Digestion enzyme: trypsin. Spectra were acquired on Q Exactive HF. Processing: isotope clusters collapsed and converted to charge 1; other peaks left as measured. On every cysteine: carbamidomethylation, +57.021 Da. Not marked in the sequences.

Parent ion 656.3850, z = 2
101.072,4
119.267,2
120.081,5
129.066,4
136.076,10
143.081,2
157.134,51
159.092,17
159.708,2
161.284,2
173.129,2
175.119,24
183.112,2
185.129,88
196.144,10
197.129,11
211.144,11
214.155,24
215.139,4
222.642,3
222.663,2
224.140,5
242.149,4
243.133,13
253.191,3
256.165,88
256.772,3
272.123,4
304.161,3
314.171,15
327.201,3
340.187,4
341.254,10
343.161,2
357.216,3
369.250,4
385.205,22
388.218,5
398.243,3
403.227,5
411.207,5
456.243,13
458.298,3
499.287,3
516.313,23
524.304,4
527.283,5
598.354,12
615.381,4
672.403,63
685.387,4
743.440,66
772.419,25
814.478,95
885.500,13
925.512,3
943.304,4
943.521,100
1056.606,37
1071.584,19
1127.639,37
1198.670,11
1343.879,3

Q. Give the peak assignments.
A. 101.072 (int AG-CO), 129.066 (int AG), 143.081 (int AA), 157.134 (a2+), 175.119 (y1+), 185.129 (b2+), 215.139 (int LE-CO), 243.133 (int LE), 256.165 (b3+), 272.123 (int EAA), 304.161 (y2+), 314.171 (int ALE), 341.254 (a4+), 369.250 (b4+), 385.205 (int AALE), 403.227 (y3+), 499.287 (y4-NH3+), 516.313 (y4+), 598.354 (y5-NH3+), 615.381 (y5+), 672.403 (y6+), 743.440 (y7+), 814.478 (y8+), 925.512 (y9-H2O+), 943.521 (y9+), 1056.606 (y10+), 1127.639 (y11+), 1198.670 (y12+)

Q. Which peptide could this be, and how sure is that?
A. IAALEAAGVIVER 0.99

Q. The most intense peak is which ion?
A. At m/z 943.521 the ion is y9+, which denotes the last 9 residues (EAAGVIVER), charge 1+.

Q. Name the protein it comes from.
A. Succinate--CoA ligase [ADP-forming] subunit alpha, mitochondrial (BJF96_g9706, A0A2J8DGA1), residues 303 to 315.

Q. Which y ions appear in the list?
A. y1, y2, y3, y4, y5, y6, y7, y8, y9, y10, y11 and y12.

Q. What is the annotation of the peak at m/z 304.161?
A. That peak, m/z 304.161, is y2+: the last 2 residues (ER), charge 1+.